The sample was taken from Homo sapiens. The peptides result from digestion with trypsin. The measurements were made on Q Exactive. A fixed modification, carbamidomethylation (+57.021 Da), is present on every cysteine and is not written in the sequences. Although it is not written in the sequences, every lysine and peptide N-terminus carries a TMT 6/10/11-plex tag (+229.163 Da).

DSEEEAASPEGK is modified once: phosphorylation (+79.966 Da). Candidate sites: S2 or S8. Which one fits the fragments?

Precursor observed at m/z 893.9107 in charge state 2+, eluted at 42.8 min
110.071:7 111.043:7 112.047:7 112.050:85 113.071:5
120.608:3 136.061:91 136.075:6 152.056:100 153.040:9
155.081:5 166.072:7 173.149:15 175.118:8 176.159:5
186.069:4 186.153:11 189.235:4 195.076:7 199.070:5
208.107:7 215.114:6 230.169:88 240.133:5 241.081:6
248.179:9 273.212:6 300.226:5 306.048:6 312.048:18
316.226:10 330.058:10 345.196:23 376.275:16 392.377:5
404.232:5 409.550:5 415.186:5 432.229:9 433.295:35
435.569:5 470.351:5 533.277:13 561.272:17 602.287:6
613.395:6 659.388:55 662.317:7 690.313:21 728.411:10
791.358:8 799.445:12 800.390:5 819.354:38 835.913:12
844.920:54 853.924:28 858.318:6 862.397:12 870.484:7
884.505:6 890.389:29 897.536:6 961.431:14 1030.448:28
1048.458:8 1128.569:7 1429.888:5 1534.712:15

S8 carries the modification: DSEEEAAS(ph)PEGK. The ion evidence from b4 at 690.313, b5 at 819.354 and b6 at 890.389 matches a modified S8 and not a modification on S2.

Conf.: 99%
Fragment matches:
  376.275 y1 +K
  433.295 y2 +G
  659.388 y4 +PE
  345.196 b1 +D
  432.229 b2 +S
  561.272 b3 +E
  690.313 b4 +E
  819.354 b5 +E
  890.389 b6 +A
  961.431 b7 +A
  728.411 y5-H3PO4
  799.445 y6-H3PO4
  870.484 y7-H3PO4
  1128.569 y9-H3PO4
  1030.448 b8-H3PO4
  404.232 a2
  533.277 a3
  662.317 a4
  791.358 a5
  862.397 a6
  844.920 p-H3PO4^2
  230.169 tag ion